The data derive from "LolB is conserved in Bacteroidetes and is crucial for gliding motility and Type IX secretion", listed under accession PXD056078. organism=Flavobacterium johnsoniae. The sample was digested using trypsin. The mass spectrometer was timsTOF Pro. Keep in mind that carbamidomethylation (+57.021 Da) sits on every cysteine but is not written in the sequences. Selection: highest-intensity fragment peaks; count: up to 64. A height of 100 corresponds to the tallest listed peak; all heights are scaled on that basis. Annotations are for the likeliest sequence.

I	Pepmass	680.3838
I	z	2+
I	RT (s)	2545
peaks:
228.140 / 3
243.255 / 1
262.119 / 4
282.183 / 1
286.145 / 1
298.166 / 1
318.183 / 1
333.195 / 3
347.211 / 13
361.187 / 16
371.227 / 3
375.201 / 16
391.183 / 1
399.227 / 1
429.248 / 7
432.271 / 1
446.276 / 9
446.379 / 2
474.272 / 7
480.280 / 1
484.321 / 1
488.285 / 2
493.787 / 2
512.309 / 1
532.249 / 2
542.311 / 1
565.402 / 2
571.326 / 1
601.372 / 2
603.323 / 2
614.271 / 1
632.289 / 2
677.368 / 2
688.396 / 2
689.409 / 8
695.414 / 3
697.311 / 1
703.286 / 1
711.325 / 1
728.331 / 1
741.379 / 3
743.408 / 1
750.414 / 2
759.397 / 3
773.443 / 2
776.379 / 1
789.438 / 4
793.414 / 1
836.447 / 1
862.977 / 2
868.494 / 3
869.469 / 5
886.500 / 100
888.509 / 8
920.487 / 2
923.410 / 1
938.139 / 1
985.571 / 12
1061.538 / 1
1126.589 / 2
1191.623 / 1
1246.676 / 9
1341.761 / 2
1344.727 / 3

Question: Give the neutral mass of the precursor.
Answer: First m/z − 1.00728, then × 2: 1358.753 Da.

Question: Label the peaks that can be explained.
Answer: y4+ (488.285); y5+ (601.372); y6+ (688.396); y7+ (789.438); y8+ (886.500); y12+ (1246.676); b4+ (375.201); b5+ (474.272); b6+ (571.326); b8+ (759.397); b10+ (985.571); y8-H2O+ (868.494); y8-NH3+ (869.469); b8-H2O+ (741.379); a5+ (446.276); GGF internal (262.119); GGFV internal (361.187); PTSIL internal (512.309)

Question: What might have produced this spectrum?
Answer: IGGFVPTSILNNK (confidence 0.99)

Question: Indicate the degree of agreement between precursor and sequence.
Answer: Calculated m/z: 680.3852; error: -2.0 ppm.

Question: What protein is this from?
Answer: Beta-ketoacyl-[acyl-carrier-protein] synthase III (fabH, A0A1M5MY96), residues 8 to 20.

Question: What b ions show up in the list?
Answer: b4, b5, b6, b8 and b10.

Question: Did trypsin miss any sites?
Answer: No site was missed.